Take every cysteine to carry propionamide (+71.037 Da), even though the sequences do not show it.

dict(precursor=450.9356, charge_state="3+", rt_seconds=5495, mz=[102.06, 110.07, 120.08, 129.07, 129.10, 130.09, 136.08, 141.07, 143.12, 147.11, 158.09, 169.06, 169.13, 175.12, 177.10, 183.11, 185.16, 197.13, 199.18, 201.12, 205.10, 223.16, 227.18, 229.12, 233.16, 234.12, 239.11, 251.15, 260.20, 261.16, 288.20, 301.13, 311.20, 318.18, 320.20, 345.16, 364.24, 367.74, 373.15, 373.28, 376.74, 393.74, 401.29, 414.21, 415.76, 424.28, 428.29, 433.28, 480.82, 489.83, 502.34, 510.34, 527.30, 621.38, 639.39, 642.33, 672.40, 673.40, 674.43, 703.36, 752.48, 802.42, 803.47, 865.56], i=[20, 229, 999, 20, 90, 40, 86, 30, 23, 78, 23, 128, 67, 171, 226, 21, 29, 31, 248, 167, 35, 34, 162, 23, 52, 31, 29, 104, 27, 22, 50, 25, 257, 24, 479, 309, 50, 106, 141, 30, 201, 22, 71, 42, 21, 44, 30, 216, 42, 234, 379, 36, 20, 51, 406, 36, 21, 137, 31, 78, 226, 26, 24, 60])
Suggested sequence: [Glu->pyro-Glu]-EGGFLLLHTLLR, probability 0.75; else other, probability 0.25
Neutral mass: 1349.785 Da
Ions assigned: {"imm F": 120.08, "y5++": 320.20, "y5": 639.39, "y4": 502.34, "a4": 345.16, "y5-H2O++": 311.20, "internal LL-CO": 199.18, "y8++": 489.83, "imm H": 110.07, "y6": 752.48, "internal GF-CO": 177.10, "y7++": 433.28, "y6++": 376.74, "y1": 175.12, "internal LL": 227.18, "b4": 373.15, "b2": 169.06, "y6-H2O++": 367.74, "internal LH": 251.15, "y3": 401.29, "y7": 865.56, "internal FL-CO": 233.16, "y5-H2O": 621.38, "internal LLH": 364.24, "y2": 288.20, "y7-H2O++": 424.28, "y8-H2O++": 480.82, "internal GF": 205.10, "internal LH-CO": 223.16, "a2": 141.07, "internal HT": 239.11, "internal GFL": 318.18, "y1-NH3": 158.09, "internal FL": 261.16, "imm E": 102.06}

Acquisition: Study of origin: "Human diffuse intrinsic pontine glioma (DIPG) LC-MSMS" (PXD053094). In terms of species, the sample is from Homo sapiens. Sample details: material: anti-Flag immunoprecipitate from whole-cell lysate; extract: Flag affinity pull-down, SDS-PAGE gel bands. The protease here was trypsin. MS instrument: Q Exactive HF | fragmentation: HCD.